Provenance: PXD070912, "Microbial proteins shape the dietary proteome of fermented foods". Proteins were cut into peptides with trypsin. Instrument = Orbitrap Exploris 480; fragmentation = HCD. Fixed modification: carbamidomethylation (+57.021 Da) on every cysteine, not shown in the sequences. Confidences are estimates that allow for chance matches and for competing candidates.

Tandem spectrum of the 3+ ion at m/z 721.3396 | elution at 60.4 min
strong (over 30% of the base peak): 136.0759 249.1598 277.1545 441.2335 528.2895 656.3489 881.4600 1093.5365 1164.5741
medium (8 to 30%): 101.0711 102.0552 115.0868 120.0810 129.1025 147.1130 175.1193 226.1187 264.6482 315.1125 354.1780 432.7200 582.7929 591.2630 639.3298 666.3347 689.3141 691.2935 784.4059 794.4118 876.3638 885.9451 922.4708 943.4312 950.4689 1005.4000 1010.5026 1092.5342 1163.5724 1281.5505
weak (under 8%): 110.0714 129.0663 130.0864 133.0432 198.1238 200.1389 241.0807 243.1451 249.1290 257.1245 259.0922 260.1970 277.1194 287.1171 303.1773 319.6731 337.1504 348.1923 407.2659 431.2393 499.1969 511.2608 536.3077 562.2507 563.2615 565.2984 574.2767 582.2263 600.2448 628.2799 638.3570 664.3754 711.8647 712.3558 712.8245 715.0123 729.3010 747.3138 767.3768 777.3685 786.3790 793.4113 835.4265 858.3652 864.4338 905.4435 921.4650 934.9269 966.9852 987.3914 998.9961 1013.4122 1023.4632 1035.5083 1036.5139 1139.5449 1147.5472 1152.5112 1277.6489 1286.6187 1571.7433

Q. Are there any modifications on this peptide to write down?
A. No modification to report.

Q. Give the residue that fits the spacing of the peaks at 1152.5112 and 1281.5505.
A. Measured gap 129.0393 versus residue mass 129.0426: a match to glutamate (E).

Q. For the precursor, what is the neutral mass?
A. Using (m/z − 1.00728) × 3, the mass is 2160.997 Da.

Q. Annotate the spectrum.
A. {"101.0711": "immonium Q", "102.0552": "immonium E", "120.0810": "immonium F", "133.0432": "immonium C(cam)", "136.0759": "immonium Y", "175.1193": "y(1)", "198.1238": "internal PQ-28", "226.1187": "internal PQ", "241.0807": "internal EE-18", "249.1598": "a(2)", "257.1245": "internal QQ", "259.0922": "internal EE", "264.6482": "y(4)^2+", "277.1194": "internal FE", "277.1545": "b(2)", "303.1773": "y(2)", "315.1125": "internal PGC", "354.1780": "internal PQQ", "431.2393": "y(3)", "432.7200": "y(7)-17^2+", "441.2335": "y(7)^2+", "499.1969": "internal PGCPS", "511.2608": "y(4)-17", "528.2895": "y(4)", "562.2507": "internal PSTFE", "563.2615": "a(5)", "591.2630": "b(5)", "600.2448": "internal PGCPST", "656.3489": "y(5)", "691.2935": "internal PSTFEE", "767.3768": "y(6)-17", "777.3685": "y(13)-18^2+", "784.4059": "y(6)", "786.3790": "y(13)^2+", "864.4338": "y(7)-17", "881.4600": "y(7)", "934.9269": "y(16)-17^2+", "943.4312": "y(16)^2+", "1010.5026": "y(8)", "1023.4632": "b(9)", "1139.5449": "y(9)", "1152.5112": "b(10)", "1281.5505": "b(11)", "1286.6187": "y(10)", "1571.7433": "y(13)"}

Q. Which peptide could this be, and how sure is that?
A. IYPGCPSTFEEPQQPQQR (0.99)

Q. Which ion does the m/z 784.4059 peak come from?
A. The peak at m/z 784.4059 is the ion y(6), which here means the last 6 residues (QQPQQR), charge 1+.

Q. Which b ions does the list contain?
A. b2, b5, b9, b10 and b11.

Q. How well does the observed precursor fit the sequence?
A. Theoretical m/z = 721.3372, thus error = +3.3 ppm.

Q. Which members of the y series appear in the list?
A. y1, y2, y3, y4, y5, y6, y7, y8, y9, y10, y13 and y16.